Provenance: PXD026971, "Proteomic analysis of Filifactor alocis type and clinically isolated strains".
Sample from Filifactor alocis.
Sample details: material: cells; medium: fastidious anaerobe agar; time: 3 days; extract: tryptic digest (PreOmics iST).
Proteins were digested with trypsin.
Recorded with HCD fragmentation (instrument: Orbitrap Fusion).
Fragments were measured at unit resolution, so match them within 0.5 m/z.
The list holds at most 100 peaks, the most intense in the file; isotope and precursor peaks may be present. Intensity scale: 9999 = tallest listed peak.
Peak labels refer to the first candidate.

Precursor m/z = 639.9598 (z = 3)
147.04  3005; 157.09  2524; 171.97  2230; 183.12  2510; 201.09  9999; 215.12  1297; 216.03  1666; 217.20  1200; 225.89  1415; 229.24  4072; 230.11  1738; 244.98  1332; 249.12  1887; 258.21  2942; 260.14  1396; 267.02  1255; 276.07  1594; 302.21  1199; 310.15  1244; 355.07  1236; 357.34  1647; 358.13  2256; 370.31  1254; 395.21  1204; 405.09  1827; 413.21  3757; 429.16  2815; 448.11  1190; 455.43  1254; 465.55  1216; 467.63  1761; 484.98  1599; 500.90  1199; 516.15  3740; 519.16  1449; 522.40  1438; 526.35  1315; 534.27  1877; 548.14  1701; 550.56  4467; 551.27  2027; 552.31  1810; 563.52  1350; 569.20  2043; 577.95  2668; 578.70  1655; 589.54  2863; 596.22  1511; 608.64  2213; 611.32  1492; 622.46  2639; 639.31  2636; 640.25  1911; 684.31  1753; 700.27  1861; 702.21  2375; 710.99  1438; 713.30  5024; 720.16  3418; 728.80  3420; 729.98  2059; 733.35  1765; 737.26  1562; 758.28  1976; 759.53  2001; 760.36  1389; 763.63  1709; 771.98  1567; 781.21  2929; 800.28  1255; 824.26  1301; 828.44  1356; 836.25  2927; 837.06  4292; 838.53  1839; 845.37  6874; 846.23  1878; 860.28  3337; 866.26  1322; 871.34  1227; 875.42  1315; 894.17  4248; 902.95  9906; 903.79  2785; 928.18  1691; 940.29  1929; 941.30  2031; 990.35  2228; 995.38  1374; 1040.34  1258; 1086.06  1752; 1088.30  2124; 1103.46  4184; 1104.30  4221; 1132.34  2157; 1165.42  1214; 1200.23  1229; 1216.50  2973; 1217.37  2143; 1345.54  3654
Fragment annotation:
- a2, 201.09
- y14++, 902.95
- y13++, 845.37
- y5, 713.30
- y8, 1103.46
- y3, 413.21
- y10, 1345.54
- y6, 860.28
- y1, 147.04
- y9, 1216.50
- b6, 702.21
- b3, 358.13
- y9 isotope, 1217.37
- y2, 276.07
- y11++, 737.26
- y3-H2O, 395.21
Candidate: IDESQELNEFYHHEK (very strong)
Formula: C84H120N22O30
Calculated monoisotopic mass: 1916.8541 Da
Precursor mass error: +1.8 ppm
Matched intensity: 28%
Bond coverage: 12 of 14
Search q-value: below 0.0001
Precursor neutral mass: 1916.858 Da
Order taken from the database: N8-E9, Y11-H12